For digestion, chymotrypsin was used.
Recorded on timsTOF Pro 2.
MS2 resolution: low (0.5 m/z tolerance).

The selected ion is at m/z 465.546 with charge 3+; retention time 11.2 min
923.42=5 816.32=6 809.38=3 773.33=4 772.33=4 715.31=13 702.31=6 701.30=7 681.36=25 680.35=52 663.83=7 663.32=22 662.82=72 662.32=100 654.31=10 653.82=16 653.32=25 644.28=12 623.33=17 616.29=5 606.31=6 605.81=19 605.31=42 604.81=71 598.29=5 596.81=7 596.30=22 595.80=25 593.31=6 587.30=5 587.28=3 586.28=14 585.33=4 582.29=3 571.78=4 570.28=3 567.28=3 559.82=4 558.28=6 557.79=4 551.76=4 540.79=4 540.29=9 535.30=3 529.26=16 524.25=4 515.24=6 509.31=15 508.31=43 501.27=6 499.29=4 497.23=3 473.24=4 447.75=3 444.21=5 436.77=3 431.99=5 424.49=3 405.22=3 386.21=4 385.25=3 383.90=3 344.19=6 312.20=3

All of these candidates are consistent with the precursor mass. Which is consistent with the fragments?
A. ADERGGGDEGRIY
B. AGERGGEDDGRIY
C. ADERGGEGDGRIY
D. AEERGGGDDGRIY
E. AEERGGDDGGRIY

C.

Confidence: high, 99%
Labelled peaks: 508.31: y4, 509.31: y4 M+1, 529.26: b5, 540.29: y10^2, 586.28: b6, 587.28: b6 M+1, 595.80: y11-18^2, 604.81: y11^2, 623.33: y5, 653.32: y12-18^2, 662.32: y12^2, 680.35: y6, 681.36: y6 M+1, 715.31: b7, 772.33: b8, 809.38: y7, 923.42: y9